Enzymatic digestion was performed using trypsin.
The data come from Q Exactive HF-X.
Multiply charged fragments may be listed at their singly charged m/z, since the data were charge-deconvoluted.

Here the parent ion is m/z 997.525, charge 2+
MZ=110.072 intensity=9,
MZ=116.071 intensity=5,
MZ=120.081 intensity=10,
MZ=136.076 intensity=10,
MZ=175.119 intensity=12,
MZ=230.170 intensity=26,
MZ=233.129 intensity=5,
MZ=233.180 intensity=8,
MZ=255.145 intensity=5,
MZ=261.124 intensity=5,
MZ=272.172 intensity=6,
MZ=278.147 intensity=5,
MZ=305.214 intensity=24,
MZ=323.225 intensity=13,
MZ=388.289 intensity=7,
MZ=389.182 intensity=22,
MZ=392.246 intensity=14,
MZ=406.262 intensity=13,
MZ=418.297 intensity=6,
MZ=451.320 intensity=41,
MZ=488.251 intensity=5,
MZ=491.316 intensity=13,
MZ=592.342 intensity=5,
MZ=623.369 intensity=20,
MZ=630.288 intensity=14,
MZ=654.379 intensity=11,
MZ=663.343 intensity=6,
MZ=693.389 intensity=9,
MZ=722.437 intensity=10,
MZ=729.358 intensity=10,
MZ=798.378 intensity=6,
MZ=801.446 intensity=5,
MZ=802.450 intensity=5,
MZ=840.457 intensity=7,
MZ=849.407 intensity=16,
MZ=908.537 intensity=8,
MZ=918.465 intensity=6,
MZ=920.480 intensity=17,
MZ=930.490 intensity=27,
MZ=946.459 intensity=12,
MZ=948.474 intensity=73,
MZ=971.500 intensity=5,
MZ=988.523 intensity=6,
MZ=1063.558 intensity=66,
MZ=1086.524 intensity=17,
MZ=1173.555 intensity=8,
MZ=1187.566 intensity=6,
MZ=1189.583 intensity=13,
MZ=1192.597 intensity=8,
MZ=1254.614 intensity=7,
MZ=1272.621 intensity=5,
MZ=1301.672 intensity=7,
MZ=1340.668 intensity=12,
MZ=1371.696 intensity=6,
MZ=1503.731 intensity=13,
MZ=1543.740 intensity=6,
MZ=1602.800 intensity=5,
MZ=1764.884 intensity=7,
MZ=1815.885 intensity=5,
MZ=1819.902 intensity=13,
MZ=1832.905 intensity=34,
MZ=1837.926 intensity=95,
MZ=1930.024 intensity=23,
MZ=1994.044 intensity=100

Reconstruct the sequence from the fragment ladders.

Taking the precursor at m/z 997.525 with its charge of 2+, we get a neutral mass of 1993.035 Da.

y-ion series, C-terminus onward, starting at 19.018 (water plus a proton):
y1 451.320: +432.302 = K(+304.21)
y3 623.369: +172.049 = a gap that could be D + G
y4 722.437: +99.068 = V
y6 908.537: +186.100 = a gap that could be S + V
y? 1301.672: +393.135 = unidentified residues
From: last y ion; to: whole peptide (MH+); difference: 692.37 = unidentified residues

b ladder, read from the N-terminal end, beginning with a proton (1.007):
b1 406.262: +405.255 = T with the terminal +304.21
b2 592.342: +186.080 = W
b3 693.389: +101.047 = T
b4 840.457: +147.068 = F
b5 971.500: +131.043 = M
b6 1086.524: +115.024 = D
b7 1173.555: +87.031 = S
b8 1272.621: +99.066 = V
b9 1371.696: +99.075 = V
b11 1543.740: +172.044 = a gap that could be D + G
Spacing between the final b ion and MH+ minus water: 432.29 = K(+304.21)

Sequence with mass gaps: [TMTpro]-TWTFMDSVV[172.044 Da]K[TMTpro].

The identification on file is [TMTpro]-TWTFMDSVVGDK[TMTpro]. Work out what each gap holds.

GD weighs 172.048, for the gap of 172.044.
Its calculated mass is 1993.048 Da, and the precursor gives 1993.035.

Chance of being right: 90%
Fragment ions: 120.081: immonium F, 305.214: intact tag, 406.262: b1, 451.320: y1, 592.342: b2, 623.369: y3, 693.389: b3, 722.437: y4, 840.457: b4, 908.537: y6, 971.500: b5, 988.523: precursor-H2O++, 1086.524: b6, 1173.555: b7, 1254.614: b8-H2O, 1272.621: b8, 1301.672: y9, 1371.696: b9, 1543.740: b11, 1994.044: precursor